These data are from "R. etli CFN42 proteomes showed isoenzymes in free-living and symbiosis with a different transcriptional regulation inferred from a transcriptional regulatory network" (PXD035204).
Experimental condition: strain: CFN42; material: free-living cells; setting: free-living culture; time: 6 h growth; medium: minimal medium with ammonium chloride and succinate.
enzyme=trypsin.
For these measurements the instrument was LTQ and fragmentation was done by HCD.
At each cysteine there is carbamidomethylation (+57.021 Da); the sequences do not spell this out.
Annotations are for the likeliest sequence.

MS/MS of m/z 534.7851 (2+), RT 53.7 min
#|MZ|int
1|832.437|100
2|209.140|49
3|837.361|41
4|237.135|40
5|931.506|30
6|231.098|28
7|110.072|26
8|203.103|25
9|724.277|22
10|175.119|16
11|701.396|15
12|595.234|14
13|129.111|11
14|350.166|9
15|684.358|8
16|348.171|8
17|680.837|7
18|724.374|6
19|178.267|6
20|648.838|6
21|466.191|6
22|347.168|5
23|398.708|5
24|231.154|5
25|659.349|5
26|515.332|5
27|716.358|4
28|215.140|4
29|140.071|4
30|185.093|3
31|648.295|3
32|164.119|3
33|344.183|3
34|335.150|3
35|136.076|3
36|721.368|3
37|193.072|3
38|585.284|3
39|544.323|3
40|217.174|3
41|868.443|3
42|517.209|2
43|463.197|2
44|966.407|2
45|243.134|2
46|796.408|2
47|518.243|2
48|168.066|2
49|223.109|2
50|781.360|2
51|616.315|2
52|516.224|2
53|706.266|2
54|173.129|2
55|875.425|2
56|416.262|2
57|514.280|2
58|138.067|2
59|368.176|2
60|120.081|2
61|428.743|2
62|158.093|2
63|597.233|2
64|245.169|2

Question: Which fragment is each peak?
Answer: 175.119 [y1 +R], 416.262 [y4 +AGI], 515.332 [y5 +V], 701.396 [y7 +GE], 832.437 [y8 +M], 931.506 [y9 +V], 237.135 [b2 +HV], 368.176 [b3 +M], 158.093 [y1-17], 350.166 [b3-18], 209.140 [a2], 110.072 [imm H]

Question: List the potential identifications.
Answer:
- HVMGEVAGIR (0.99)
Likely also present: TELEEMCR, charge 2, m/z 534.23; its peaks: 231.098 [b2], 335.150 [y2], 344.183 [b3], 466.191 [y3], 595.234 [y4], 724.277 [y5], 837.361 [y6], 966.407 [y7]